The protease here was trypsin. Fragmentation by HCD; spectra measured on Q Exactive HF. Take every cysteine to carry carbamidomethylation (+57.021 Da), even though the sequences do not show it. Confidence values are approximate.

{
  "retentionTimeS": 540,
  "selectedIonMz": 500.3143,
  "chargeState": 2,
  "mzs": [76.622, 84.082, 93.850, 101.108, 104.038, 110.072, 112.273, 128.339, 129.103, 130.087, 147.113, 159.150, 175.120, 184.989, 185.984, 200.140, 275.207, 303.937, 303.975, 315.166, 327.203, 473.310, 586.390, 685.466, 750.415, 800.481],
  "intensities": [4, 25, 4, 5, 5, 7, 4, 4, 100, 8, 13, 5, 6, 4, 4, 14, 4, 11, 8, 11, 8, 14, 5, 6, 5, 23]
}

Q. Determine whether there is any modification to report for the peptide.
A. No.

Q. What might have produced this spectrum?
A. {"AKDVLPTKK": "very strong, 99%"}

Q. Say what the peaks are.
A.
- y1, 147.113
- y2, 275.207
- y4, 473.310
- y5, 586.390
- y6, 685.466
- y7, 800.481
- b2, 200.140
- b3, 315.166
- y1-H2O, 129.103
- y1-NH3, 130.087
- PTK internal, 327.203
- imm(K-NH3), 84.082
- imm(K), 101.108

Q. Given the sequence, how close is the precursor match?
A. Theoretical m/z = 500.3135, thus error = +1.6 ppm.

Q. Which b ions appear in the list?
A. b2 and b3.